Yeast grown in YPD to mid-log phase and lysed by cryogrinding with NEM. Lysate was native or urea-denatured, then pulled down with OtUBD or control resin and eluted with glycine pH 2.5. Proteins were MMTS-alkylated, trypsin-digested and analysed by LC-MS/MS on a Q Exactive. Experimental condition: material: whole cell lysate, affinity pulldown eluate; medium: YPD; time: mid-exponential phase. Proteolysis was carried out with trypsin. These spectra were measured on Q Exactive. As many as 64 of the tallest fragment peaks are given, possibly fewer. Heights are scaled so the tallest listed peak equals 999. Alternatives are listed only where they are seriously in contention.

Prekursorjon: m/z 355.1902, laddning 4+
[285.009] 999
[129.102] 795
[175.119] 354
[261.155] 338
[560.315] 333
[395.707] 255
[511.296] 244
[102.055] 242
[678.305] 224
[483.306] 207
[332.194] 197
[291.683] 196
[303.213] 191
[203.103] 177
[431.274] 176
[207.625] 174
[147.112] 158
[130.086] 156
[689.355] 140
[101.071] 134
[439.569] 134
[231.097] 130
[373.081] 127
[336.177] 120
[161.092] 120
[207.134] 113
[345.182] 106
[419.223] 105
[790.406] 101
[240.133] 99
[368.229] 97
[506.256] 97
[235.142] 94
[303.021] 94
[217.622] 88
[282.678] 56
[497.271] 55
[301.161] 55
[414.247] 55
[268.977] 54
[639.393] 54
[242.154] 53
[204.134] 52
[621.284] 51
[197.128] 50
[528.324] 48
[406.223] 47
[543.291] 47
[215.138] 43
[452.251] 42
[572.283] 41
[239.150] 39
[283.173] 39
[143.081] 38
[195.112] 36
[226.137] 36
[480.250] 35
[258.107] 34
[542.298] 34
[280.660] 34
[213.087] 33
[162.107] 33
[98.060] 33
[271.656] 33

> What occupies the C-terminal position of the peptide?
Residue: lysine (K).

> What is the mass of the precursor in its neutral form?
1416.732 Da, where the mass equals 4 times (m/z − 1.00728).

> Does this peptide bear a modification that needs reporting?
No reportable modification.

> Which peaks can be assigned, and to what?
147.11 y1 +K
204.13 y2 +G
261.16 y3 +G
332.19 y4 +A
419.22 y5 +S
506.26 y6 +S
621.28 y7 +D
678.31 y8 +G
439.57 y14+++
129.10 y1-H2O
130.09 y1-NH3
161.09 a2

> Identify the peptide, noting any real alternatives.
TSGRPIKGDSSAGGK (99%)

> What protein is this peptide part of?
Vacuolar transporter chaperone complex subunit 4 (VTC4, P47075), residues 176 to 190.

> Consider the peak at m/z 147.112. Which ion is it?
The ion observed at m/z 147.112 is y1. It represents the last residue (K), charge 1+.